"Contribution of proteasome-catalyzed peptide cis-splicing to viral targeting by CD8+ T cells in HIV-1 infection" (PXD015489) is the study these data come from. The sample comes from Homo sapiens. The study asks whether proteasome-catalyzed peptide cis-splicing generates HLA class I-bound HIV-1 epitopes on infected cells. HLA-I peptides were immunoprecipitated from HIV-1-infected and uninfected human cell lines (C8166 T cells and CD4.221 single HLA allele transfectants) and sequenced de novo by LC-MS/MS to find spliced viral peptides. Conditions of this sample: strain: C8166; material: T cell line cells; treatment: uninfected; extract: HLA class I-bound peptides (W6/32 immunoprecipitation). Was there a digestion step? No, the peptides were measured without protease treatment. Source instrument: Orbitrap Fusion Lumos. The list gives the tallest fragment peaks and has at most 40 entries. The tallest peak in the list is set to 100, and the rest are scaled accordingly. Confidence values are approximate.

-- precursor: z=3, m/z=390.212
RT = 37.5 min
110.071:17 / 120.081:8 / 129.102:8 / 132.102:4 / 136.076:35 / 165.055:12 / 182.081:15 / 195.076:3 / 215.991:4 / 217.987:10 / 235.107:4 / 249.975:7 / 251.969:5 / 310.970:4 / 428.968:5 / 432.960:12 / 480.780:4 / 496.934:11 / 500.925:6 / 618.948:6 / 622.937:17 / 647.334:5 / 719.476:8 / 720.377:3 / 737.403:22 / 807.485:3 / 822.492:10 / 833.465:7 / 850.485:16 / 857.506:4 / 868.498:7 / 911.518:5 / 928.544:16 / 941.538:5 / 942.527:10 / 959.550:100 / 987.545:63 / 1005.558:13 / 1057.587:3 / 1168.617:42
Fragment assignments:
110.071,immonium H
136.076,immonium Y
182.081,y1
720.377,b6-NH3
737.403,b6
822.492,a7
833.465,b7-NH3
850.485,b7
857.506,y6
911.518,y7-NH3
928.544,y7
959.550,a8
987.545,b8
1057.587,y8
1168.617,precursor
Interpretation: [Gln->pyro-Glu]-QEALRRLHY
Reliability: firm
Chemical formula: C52H81N17O14 | Calculated monoisotopic mass: 1167.6149 Da | Intensity explained: 66% | Backbone bonds with an ion: 6 of 8 | Source protein: L-amino-acid oxidase (IL4I1, Q96RQ9) | Measured neutral mass: 1167.614 Da | Residues whose order the peaks leave open: L4-R6